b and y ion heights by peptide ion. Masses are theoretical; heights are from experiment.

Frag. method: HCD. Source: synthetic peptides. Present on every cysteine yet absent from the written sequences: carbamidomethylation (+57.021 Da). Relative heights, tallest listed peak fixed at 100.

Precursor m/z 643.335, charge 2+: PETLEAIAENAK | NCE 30
147.113; 14 = y1
218.150; 9 = y2
227.103; 100 = b2
328.150; 70 = b3
332.193; 22 = y3
423.222; 14 = y8++
441.234; 16 = b4
461.235; 17 = y4
479.764; 1 = y9++
532.273; 50 = y5
570.277; 21 = b5
641.314; 22 = b6
645.357; 32 = y6
716.394; 52 = y7
754.398; 7 = b7
825.435; 3 = b8
845.436; 54 = y8
954.478; 2 = b9
958.520; 27 = y9
1059.568; 65 = y10
1068.521; 1 = b10
1139.558; 1 = b11
1188.611; 20 = y11

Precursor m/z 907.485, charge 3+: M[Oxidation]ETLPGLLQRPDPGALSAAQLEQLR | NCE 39
175.119; 32 = y1
277.085; 100 = b2
288.203; 5 = y2
378.133; 46 = b3
416.262; 19 = y3
491.217; 1 = b4
545.304; 5 = y4
658.388; 8 = y5
786.447; 4 = y6
853.451; 3 = b16++
857.484; 11 = y7
861.468; 6 = y16++
928.521; 7 = y8
982.040; 2 = y18++
1015.553; 12 = y9
1067.092; 2 = y20++
1115.619; 16 = y21++
1128.637; 3 = y10
1172.161; 2 = y22++
1199.674; 3 = y11
1256.696; 2 = y12
1353.749; 74 = y13
1565.828; 6 = y15

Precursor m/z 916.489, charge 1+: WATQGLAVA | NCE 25
258.124; 10 = b2
487.230; 19 = b4
544.251; 11 = b5
558.325; 8 = y6
657.336; 42 = b6
659.372; 17 = y7
728.373; 63 = b7
827.441; 100 = b8

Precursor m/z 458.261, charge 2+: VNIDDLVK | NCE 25
147.113; 12 = y1
214.119; 55 = b2
246.181; 7 = y2
327.203; 3 = b3
351.705; 2 = y6++
359.265; 5 = y3
408.727; 4 = y7++
442.230; 1 = b4
474.292; 12 = y4
557.257; 1 = b5
589.319; 44 = y5
670.341; 3 = b6
702.403; 100 = y6
769.409; 1 = b7
816.446; 75 = y7

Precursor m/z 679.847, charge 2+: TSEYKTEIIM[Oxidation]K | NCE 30
147.113; 43 = y1
189.087; 43 = b2
294.148; 100 = y2
318.130; 57 = b3
407.232; 31 = y3
420.193; 2 = b7++
439.754; 10 = y7++
476.735; 7 = b8++
481.193; 23 = b4
520.316; 23 = y4
521.286; 36 = y8++
585.807; 26 = y9++
609.288; 14 = b5
629.323; 52 = y10++
649.359; 20 = y5
710.336; 16 = b6
750.407; 84 = y6
839.378; 39 = b7
878.502; 58 = y7
952.462; 68 = b8
1041.565; 46 = y8
1065.546; 42 = b9
1170.608; 17 = y9
1212.582; 10 = b10
1257.640; 2 = y10

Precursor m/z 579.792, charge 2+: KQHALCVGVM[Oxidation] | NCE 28
166.053; 100 = y1
257.161; 3 = b2
265.122; 17 = y2
322.143; 19 = y3
369.689; 2 = b6++
394.220; 8 = b3
421.212; 8 = y4
447.734; 10 = b8++
465.257; 7 = b4
497.269; 7 = b9++
578.341; 11 = b5
694.326; 2 = y6
738.372; 6 = b6
837.440; 10 = b7
894.461; 8 = b8
902.422; 1 = y8
993.530; 10 = b9

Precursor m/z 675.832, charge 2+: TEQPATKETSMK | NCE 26
147.113; 6 = y1
231.098; 18 = b2
359.156; 28 = b3
466.233; 2 = y4
496.758; 14 = y9++
560.787; 27 = y10++
595.276; 2 = y5
625.308; 6 = y11++
628.294; 2 = b6
723.371; 2 = y6
824.418; 3 = y7
885.431; 2 = b8
895.455; 2 = y8
992.508; 100 = y9
1073.511; 2 = b10
1120.567; 8 = y10
1204.551; 2 = b11

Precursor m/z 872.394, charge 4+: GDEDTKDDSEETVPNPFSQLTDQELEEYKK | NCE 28
147.113; 10 = y1
173.056; 10 = b2
275.208; 6 = y2
284.160; 3 = y4++
302.098; 5 = b3
417.125; 5 = b4
438.271; 11 = y3
518.173; 9 = b5
567.314; 9 = y4
611.223; 5 = b11++
661.747; 14 = b12++
696.356; 13 = y5
805.899; 7 = y13++
809.440; 8 = y6
876.322; 4 = b8
879.433; 4 = y14++
927.960; 71 = y15++
938.483; 8 = y7
963.354; 6 = b9
984.981; 11 = y16++
1033.507; 100 = y17++
1066.542; 10 = y8
1092.396; 14 = b10
1221.439; 11 = b11
1282.616; 12 = y10
1322.487; 8 = b12
1395.700; 8 = y11
1421.555; 7 = b13
1610.791; 8 = y13

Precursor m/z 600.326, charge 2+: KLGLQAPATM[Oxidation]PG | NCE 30
173.092; 100 = y2
242.186; 8 = b2
299.208; 1 = b3
306.197; 1 = b6++
320.127; 5 = y3
354.724; 1 = b7++
390.242; 1 = b8++
412.292; 1 = b4
421.175; 1 = y4
440.766; 1 = b9++
514.284; 1 = b10++
540.350; 3 = b5
589.265; 4 = y6
611.388; 15 = b6
660.302; 1 = y7
708.440; 1 = b7
779.477; 8 = b8
880.525; 8 = b9
1027.560; 20 = b10

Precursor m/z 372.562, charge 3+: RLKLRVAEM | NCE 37
150.058; 97 = y1
270.192; 18 = b2
334.240; 100 = b5++
383.774; 30 = b6++
398.287; 23 = b3
419.293; 41 = b7++
483.814; 30 = b8++
511.371; 6 = b4

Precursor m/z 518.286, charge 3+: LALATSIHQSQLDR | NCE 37
175.119; 61 = y1
185.128; 100 = b2
298.213; 12 = b3
442.223; 59 = y7++
498.765; 13 = y8++
542.281; 14 = y9++
592.805; 29 = y10++
618.321; 44 = y5
628.323; 41 = y11++
684.865; 18 = y12++
720.384; 14 = y13++
746.379; 73 = y6
883.438; 82 = y7
996.522; 17 = y8
1083.554; 11 = y9
1184.602; 11 = y10

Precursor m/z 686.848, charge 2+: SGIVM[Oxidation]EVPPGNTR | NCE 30
175.119; 2 = y1
258.145; 14 = b3
276.167; 1 = y2
321.172; 1 = y6++
357.213; 4 = b4
390.210; 1 = y3
447.231; 4 = y4
504.249; 3 = b5
508.745; 1 = y9++
544.284; 6 = y5
558.279; 1 = y10++
633.291; 8 = b6
641.337; 100 = y6
732.360; 5 = b7
740.405; 13 = y7
829.412; 1 = b8
869.448; 16 = y8
1016.483; 13 = y9
1115.551; 2 = y10